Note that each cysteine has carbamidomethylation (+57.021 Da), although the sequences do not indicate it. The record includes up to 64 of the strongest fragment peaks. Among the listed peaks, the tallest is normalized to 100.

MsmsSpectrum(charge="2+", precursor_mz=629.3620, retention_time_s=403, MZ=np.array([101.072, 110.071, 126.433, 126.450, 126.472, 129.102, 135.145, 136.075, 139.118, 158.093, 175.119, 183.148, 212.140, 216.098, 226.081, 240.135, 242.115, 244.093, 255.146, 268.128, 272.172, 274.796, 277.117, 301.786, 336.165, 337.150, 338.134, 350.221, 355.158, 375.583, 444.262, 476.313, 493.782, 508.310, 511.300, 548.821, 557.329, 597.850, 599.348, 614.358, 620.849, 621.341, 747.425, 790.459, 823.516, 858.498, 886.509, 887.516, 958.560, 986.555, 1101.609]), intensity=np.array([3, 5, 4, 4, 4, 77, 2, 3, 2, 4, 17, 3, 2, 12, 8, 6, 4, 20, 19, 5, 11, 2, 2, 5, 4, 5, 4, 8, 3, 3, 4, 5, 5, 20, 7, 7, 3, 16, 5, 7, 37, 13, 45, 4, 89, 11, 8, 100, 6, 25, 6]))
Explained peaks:
y(1)	175.119
y(2)	272.172
y(6)	747.425
b(3)	242.115
b(5)	511.300
b(8)	858.498
b(9)	986.555
b(9)^2	493.782
y(1)-NH3	158.093
y(2)-NH3	255.146
y(7)-NH3	886.509
y(9)-NH3^2	548.821
a(9)	958.560
precursor-NH3^2	620.849
immonium Q	101.072
immonium H	110.071
Leading candidate: SGPIRPLHQPR (high, 99%)
Modified residues: none
Calculated mass: 1256.7102 Da
Mass error: -0.6 ppm
Share of listed intensity explained: 32%
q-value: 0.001
From protein: Rap-GAP domain-containing protein (SMACR_04481, A0A8S8ZYB2)
Neutral mass: 1256.709 Da

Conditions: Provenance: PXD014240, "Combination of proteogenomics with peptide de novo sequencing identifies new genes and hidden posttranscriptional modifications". This sample is of Sordaria macrospora origin. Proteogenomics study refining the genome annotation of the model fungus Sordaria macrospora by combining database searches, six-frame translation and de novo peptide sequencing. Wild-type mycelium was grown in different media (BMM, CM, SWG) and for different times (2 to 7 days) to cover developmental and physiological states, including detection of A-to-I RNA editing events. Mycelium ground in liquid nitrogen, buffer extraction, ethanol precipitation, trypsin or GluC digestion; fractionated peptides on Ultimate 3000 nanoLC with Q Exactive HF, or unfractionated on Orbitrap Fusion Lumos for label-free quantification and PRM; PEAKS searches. Sample details: strain: R19027 (wild type); genotype: wild type; genome: PRJNA391581; material: mycelium; time: 7 days; medium: BMM liquid medium; method: trypsin digestion, pH 8. Cleavage enzyme: trypsin.